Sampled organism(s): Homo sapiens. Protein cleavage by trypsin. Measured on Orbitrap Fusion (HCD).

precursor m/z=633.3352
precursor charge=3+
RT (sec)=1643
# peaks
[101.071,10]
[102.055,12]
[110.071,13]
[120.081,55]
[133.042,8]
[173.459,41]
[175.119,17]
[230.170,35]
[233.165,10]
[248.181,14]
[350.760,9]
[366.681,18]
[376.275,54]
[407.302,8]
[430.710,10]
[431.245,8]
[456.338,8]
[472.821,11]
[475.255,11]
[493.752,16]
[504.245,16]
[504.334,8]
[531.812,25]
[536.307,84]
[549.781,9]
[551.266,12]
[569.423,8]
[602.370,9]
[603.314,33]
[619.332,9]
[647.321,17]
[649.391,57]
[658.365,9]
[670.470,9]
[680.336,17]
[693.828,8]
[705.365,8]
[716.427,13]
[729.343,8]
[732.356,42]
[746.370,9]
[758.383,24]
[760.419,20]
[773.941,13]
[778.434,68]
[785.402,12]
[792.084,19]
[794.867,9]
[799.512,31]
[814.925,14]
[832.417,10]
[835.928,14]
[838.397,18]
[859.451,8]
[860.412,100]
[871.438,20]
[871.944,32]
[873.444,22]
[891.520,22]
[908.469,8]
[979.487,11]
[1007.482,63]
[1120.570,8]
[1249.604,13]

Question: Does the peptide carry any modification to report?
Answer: Yes, it bears a TMT 6/10/11-plex tag on the N-terminus, carbamidomethylation on C10 and a TMT 6/10/11-plex tag on K11.

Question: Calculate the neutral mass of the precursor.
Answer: The expression (m/z − 1.00728) × 3 evaluates to 1896.984 Da.

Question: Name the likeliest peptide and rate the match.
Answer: [TMT6plex]-MNQEQFIELC[Carbamidomethyl]K[TMT6plex]
Confidence in the match: very strong, 99%

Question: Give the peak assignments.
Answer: b5 at 860.412; y2 at 536.307; y4 at 778.434; b6 at 1007.482; y3 at 649.391; imm(F) at 120.081; y1 at 376.275; b4 at 732.356; whole tag at 230.170; b3 at 603.314; y5 at 891.520; y4-H2O at 760.419; b8 at 1249.604; imm(E) at 102.055; a6 at 979.487; b2 at 475.255; a5 at 832.417; imm(Q) at 101.071; b7 at 1120.570; imm(C(cam)) at 133.042